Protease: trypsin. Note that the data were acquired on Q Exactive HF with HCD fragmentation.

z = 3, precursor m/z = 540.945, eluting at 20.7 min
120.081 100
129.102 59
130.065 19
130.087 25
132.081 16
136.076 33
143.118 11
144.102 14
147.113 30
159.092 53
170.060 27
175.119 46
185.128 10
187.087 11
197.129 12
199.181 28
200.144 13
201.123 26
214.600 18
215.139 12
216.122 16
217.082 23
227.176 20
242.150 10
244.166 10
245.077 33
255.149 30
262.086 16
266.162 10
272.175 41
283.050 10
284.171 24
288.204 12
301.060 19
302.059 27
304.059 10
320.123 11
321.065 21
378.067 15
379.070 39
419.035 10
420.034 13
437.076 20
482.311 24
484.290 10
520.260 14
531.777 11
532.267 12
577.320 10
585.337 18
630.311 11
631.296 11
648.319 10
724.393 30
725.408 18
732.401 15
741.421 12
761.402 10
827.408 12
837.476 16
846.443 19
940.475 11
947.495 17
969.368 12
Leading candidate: WLGGM(ox)LTNFTTVHK - very high, 99%
Modified residues: oxidation on M5
Calculated monoisotopic mass: 1619.8130 Da
Matched intensity: 34%
Backbone bonds with an ion: 7 of 13
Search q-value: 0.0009
Labelled peaks: 147.113: y1, 284.171: y2, 484.290: y4, 585.337: y5, 732.401: y6, 846.443: y7, 947.495: y8, 129.102: y1-H2O, 130.087: y1-NH3, 266.162: y2-H2O, 272.175: a2, 262.086: GGM(ox) internal, 120.081: imm F, 159.092: imm W